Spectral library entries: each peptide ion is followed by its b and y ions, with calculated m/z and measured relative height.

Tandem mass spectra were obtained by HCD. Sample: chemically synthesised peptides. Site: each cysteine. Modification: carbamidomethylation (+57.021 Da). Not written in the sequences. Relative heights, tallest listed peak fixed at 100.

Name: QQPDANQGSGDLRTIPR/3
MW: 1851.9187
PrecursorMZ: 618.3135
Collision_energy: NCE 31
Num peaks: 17
175.119 1 y1
257.124 9 b2
272.172 2 y2
378.248 17 y6^2+
385.256 1 y3
464.272 1 y8^2+
486.303 1 y4
507.788 1 y9^2+
536.299 9 y10^2+
600.328 6 y11^2+
657.350 10 y12^2+
692.868 21 y13^2+
750.382 9 y14^2+
755.489 3 y6
791.384 1 b15^2+
798.908 100 y15^2+
862.937 1 y16^2+

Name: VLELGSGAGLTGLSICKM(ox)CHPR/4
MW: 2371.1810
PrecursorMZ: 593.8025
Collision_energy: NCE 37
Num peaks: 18
137.082 10 y3^3+
175.119 52 y1
205.119 8 y3^2+
213.160 92 b2
272.172 100 y2
342.202 27 b3
409.231 24 y3
502.715 24 y7^2+
569.261 43 y4
602.773 29 y9^2+
687.826 19 y11^2+
716.297 19 y5
733.364 9 b21^3+
738.349 26 y12^2+
844.392 16 y6
959.458 10 y18^2+
1004.422 35 y7
1117.506 10 y8

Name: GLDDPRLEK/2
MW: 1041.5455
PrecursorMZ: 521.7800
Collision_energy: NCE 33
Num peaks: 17
147.113 7 y1
171.113 19 b2
276.155 1 y2
286.140 7 b3
321.700 19 y5^2+
379.214 2 y6^2+
389.239 1 y3
401.167 3 b4
436.727 4 y7^2+
493.269 4 y8^2+
545.341 1 y4
642.393 100 y5
654.321 2 b6
757.420 4 y6
767.405 1 b7
872.447 19 y7
896.447 5 b8

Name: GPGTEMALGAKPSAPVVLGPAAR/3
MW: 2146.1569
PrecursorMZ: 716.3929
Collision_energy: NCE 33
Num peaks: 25
155.081 14 b2
175.119 13 y1
212.103 6 b3
313.151 5 b4
414.246 25 y4
440.274 31 y9^2+
442.193 3 b5
471.267 91 y5
475.793 2 y10^2+
567.835 17 y12^2+
584.352 72 y6
631.883 14 y13^2+
683.420 62 y7
695.912 14 y15^2+
752.454 11 y16^2+
757.355 4 b8
782.488 20 y8
787.972 15 y17^2+
879.541 100 y9
918.014 3 y19^2+
950.578 9 y10
1037.610 12 y11
1134.663 66 y12
1262.758 3 y13
1390.817 3 y15

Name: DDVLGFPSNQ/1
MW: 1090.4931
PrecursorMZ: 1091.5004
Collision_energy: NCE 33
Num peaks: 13
147.076 5 y1
231.061 2 b2
261.119 22 y2
330.130 11 b3
348.151 10 y3
443.214 2 b4
445.204 100 y4
500.235 8 b5
592.273 6 y5
647.304 2 b6
649.294 1 y6
744.356 1 b7
762.378 1 y7

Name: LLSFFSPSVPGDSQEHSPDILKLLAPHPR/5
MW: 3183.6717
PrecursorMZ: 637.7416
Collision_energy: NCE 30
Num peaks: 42
137.082 1 y3^3+
175.119 1 y1
227.175 17 b2
253.645 3 y4^2+
272.172 4 y2
289.164 1 y5^2+
314.207 3 b3
345.706 1 y6^2+
402.248 2 y7^2+
409.231 1 y3
457.282 1 y12^3+
461.276 2 b4
466.295 3 y8^2+
486.293 1 y13^3+
506.283 22 y4
522.837 1 y9^2+
574.993 1 y15^3+
577.320 14 y5
579.380 3 y10^2+
608.344 4 b5
646.690 3 y17^3+
685.032 2 y18^3+
685.419 4 y12^2+
690.405 15 y6
695.376 6 b6
704.039 6 y19^3+
728.935 3 y13^2+
736.390 100 y20^3+
769.413 5 y21^3+
792.429 1 b7
797.465 3 y14^2+
798.424 3 y22^3+
803.489 11 y7
830.775 8 y23^3+
859.786 1 y24^3+
861.986 1 y15^2+
879.461 6 b8
931.584 2 y8
969.531 2 y17^2+
978.529 1 b9
1055.556 1 y19^2+
1104.082 6 y20^2+

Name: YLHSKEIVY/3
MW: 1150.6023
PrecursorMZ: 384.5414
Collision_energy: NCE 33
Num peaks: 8
182.081 100 y1
277.155 11 b2
379.695 6 b6^2+
414.214 33 b3
501.246 11 b4
629.341 9 b5
758.383 22 b6
871.467 9 b7

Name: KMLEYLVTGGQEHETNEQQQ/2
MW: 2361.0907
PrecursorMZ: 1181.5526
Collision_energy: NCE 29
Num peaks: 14
147.076 21 y1
275.135 24 y2
502.269 33 b4
665.333 57 b5
778.417 75 b6
877.485 100 b7
978.533 31 b8
980.459 48 b17^2+
1013.428 26 y8
1044.489 52 b18^2+
1108.518 93 b19^2+
1117.505 37 y19^2+
1384.572 26 y12
1485.620 29 y13

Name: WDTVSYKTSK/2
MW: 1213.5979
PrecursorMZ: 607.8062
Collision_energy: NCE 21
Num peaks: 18
147.113 11 y1
234.145 10 y2
302.114 67 b2
335.193 16 y3
403.161 36 b3
457.253 92 y8^2+
463.287 10 y4
502.230 11 b4
514.767 16 y9^2+
589.262 8 b5
626.351 22 y5
713.383 90 y6
812.451 42 y7
880.420 2 b7
913.499 100 y8
981.468 3 b8
1028.526 31 y9
1068.500 7 b9